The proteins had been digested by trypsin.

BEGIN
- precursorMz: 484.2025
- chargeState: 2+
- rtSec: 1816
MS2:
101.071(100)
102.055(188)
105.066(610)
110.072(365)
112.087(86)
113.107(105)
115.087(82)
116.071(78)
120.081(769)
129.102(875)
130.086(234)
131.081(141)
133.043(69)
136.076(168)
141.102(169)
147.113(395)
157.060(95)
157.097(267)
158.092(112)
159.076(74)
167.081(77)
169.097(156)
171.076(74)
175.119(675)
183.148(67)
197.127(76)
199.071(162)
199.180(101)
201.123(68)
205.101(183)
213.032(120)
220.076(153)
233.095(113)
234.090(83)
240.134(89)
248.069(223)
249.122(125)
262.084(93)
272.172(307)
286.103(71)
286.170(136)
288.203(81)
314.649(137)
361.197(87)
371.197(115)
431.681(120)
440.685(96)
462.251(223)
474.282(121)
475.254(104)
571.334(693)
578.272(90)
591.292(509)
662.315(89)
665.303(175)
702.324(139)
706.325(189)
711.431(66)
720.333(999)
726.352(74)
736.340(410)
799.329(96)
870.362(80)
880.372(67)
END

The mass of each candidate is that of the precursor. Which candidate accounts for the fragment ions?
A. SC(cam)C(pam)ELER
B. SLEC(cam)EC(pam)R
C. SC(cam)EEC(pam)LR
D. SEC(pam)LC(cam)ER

C
Matched b and y ions: 5 for A, 4 for B, 8 for C and 3 for D.

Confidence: 90%
Explained peaks: [(102.055, "Imm-E"), (112.087, "Imm-R-NH3"), (133.043, "Imm-C(cam)"), (158.092, "y1-NH3"), (175.119, "y1"), (220.076, "a2"), (248.069, "b2"), (288.203, "y2"), (431.681, "y6-H2O^2+"), (440.685, "y6^2+"), (462.251, "y3"), (591.292, "y4"), (702.324, "y5-H2O"), (720.333, "y5"), (880.372, "y6")]